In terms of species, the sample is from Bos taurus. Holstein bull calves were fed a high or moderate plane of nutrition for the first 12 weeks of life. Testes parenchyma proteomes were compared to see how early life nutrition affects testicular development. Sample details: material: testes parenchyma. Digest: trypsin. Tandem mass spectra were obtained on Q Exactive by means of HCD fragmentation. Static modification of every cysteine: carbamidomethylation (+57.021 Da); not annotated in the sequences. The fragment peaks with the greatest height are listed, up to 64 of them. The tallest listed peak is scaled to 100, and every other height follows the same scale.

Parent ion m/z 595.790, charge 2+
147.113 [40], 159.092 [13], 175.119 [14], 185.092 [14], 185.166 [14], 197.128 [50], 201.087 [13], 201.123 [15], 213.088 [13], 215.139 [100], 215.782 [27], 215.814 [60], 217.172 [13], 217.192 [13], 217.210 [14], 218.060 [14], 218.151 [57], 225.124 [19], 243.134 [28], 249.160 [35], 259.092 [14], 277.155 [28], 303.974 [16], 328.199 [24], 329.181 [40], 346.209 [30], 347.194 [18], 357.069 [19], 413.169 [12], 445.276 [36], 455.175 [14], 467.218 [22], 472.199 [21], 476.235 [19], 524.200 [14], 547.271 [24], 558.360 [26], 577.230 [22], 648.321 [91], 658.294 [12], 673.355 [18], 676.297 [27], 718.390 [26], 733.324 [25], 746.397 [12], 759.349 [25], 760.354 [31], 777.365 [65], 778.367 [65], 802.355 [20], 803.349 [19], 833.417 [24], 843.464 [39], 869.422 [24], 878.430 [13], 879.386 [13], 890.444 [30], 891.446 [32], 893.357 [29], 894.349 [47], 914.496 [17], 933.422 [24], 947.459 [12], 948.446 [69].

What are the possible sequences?
- EIDDCLVQAK (0.99)

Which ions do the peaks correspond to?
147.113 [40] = y1, 159.092 [13] = unknown, 175.119 [14] = unknown, 185.092 [14] = unknown, 185.166 [14] = unknown, 197.128 [50] = unknown, 201.087 [13] = unknown, 201.123 [15] = y2-NH3, 213.088 [13] = unknown, 215.139 [100] = a2, 215.782 [27] = unknown, 215.814 [60] = unknown, 217.172 [13] = unknown, 217.192 [13] = unknown, 217.210 [14] = unknown, 218.060 [14] = unknown, 218.151 [57] = y2, 225.124 [19] = b2-H2O, 243.134 [28] = b2, 249.160 [35] = unknown, 259.092 [14] = unknown, 277.155 [28] = unknown, 303.974 [16] = unknown, 328.199 [24] = y3-H2O, 329.181 [40] = y3-NH3, 346.209 [30] = y3, 347.194 [18] = unknown, 357.069 [19] = unknown, 413.169 [12] = unknown, 445.276 [36] = y4, 455.175 [14] = b4-H2O, 467.218 [22] = unknown, 472.199 [21] = unknown, 476.235 [19] = unknown, 524.200 [14] = unknown, 547.271 [24] = unknown, 558.360 [26] = y5, 577.230 [22] = unknown, 648.321 [91] = unknown, 658.294 [12] = unknown, 673.355 [18] = unknown, 676.297 [27] = unknown, 718.390 [26] = y6, 733.324 [25] = unknown, 746.397 [12] = unknown, 759.349 [25] = unknown, 760.354 [31] = unknown, 777.365 [65] = unknown, 778.367 [65] = unknown, 802.355 [20] = unknown, 803.349 [19] = unknown, 833.417 [24] = y7, 843.464 [39] = unknown, 869.422 [24] = unknown, 878.430 [13] = unknown, 879.386 [13] = unknown, 890.444 [30] = unknown, 891.446 [32] = unknown, 893.357 [29] = unknown, 894.349 [47] = unknown, 914.496 [17] = unknown, 933.422 [24] = unknown, 947.459 [12] = unknown, 948.446 [69] = y8.
Likely co-fragmented peptide: KMDDSVGCLETAEEAK, 3+, precursor 594.94. Ions: y3 at 347.194, y4 at 476.235, y5 at 547.271, b5 at 577.230, y6 at 648.321, b6 at 676.297, y7 at 777.365, y8 at 890.444